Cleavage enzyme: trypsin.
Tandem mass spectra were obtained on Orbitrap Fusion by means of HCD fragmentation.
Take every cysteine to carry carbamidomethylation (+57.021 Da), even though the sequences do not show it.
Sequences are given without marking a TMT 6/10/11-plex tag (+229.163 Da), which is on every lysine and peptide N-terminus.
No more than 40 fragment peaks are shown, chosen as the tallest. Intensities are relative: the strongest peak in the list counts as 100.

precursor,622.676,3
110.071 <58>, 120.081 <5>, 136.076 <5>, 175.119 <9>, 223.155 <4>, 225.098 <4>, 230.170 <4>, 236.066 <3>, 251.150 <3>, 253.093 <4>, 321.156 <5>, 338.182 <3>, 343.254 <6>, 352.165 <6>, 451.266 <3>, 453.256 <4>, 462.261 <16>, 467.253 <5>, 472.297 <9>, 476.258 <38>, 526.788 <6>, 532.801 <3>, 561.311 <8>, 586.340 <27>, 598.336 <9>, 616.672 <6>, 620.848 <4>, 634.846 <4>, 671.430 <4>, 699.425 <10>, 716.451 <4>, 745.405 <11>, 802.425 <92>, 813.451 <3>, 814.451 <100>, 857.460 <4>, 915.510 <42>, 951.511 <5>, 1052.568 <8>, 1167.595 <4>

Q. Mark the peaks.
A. [(175.119, "y1+ +R"), (338.182, "y2+ +Y"), (451.266, "y3+ +I"), (598.336, "y4+ +F"), (745.405, "y5+ +F"), (802.425, "y6+ +G"), (915.510, "y7+ +L"), (1052.568, "y8+ +H"), (526.788, "y8++"), (1167.595, "y9+ +D"), (343.254, "b1+ +I"), (472.297, "b2+ +E"), (586.340, "b3+ +N"), (699.425, "b4+ +I"), (814.451, "b5+ +D"), (951.511, "b6+ +H"), (476.258, "b6++"), (532.801, "b7++ +L"), (561.311, "b8++ +G"), (634.846, "b9++ +F"), (321.156, "y2-NH3+"), (467.253, "b6-H2O++"), (671.430, "a4+"), (616.672, "prec-H2O+++"), (223.155, "int. HL-CO"), (225.098, "int. DH-CO"), (251.150, "int. HL"), (253.093, "int. DH"), (352.165, "int. GFF"), (110.071, "immonium H"), (120.081, "immonium F"), (136.076, "immonium Y"), (230.170, "intact tag")]

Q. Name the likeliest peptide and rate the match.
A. IENIDHLGFFIYR
Match confidence: confident

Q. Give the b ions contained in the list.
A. b1, b2, b3, b4, b5, b6, b7, b8 and b9.

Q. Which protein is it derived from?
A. Integral membrane protein 2B (ITM2B, Q9Y287), residues 209 to 221.

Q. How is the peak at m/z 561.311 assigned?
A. mz=561.311; ion=b8++; description=the first 8 residues (IENIDHLG), charge 2+